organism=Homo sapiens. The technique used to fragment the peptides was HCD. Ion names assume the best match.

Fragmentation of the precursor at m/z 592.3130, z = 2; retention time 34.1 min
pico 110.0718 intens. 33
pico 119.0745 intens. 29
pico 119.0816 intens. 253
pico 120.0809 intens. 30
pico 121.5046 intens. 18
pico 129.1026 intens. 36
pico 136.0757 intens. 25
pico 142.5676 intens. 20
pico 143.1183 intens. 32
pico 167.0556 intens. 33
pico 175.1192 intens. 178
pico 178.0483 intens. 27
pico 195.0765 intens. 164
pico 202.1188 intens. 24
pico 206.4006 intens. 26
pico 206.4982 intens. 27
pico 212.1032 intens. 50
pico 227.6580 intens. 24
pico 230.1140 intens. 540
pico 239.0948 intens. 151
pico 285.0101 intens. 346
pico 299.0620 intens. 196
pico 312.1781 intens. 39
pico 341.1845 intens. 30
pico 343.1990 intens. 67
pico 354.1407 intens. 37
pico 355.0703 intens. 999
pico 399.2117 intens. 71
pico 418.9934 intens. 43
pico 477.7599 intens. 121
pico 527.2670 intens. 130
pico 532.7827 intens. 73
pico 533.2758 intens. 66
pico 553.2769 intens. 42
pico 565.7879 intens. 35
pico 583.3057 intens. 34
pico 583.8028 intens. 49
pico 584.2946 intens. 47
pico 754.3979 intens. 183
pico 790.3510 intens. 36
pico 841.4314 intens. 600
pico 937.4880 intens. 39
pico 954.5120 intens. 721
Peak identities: [(110.0718, "immonium H"), (175.1192, "y1"), (202.1188, "a2"), (212.1032, "b2-H2O"), (230.1140, "b2"), (312.1781, "y2"), (343.1990, "b3"), (399.2117, "y3"), (477.7599, "y8(2+)"), (527.2670, "y4"), (532.7827, "y9-H2O(2+)"), (533.2758, "y9-NH3(2+)"), (583.3057, "prec-H2O(2+)"), (583.8028, "prec-NH3(2+)"), (754.3979, "y6"), (841.4314, "y7"), (937.4880, "y8-NH3"), (954.5120, "y8")]
Top candidate: TQLSNLQSHR, probability 0.99
Mods: none
Error: +0.8 ppm
Source protein: Zinc finger protein 384 (ZNF384, Q8TF68)
Species: Homo sapiens
Precursor neutral mass: 1182.611 Da